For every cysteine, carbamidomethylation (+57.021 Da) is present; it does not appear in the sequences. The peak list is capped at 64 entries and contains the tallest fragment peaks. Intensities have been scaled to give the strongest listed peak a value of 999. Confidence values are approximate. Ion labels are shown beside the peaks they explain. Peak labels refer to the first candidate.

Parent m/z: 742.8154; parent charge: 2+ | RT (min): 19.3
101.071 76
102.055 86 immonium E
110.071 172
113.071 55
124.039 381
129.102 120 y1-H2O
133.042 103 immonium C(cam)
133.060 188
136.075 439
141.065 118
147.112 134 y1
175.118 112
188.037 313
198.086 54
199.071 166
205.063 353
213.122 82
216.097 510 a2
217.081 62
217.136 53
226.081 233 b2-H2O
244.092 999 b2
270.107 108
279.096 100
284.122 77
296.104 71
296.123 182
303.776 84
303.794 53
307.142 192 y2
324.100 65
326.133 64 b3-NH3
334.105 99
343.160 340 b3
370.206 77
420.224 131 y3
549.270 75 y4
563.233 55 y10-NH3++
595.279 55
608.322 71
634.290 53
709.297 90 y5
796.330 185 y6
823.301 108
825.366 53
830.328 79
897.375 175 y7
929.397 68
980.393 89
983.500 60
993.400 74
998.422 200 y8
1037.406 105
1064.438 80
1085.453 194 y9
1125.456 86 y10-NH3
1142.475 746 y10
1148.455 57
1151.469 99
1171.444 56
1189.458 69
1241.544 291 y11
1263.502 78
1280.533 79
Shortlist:
#1 NEVGSTTSCELCK (confidence 99%)
Chemical formula: C57H97N17O25S2
Theoretical neutral mass: 1483.6283 Da
Error: -8.1 ppm
Bond coverage: 11 of 12
From protein: Prosaposin-like (LOC116306814, A0A6P8IZZ5)
Residues: 153-165
Observed mass: 1483.616 Da

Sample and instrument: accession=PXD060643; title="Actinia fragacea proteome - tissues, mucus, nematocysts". Species sampled: Actinia fragacea. Protease: trypsin. Fragmentation by HCD; spectra measured on Q Exactive HF.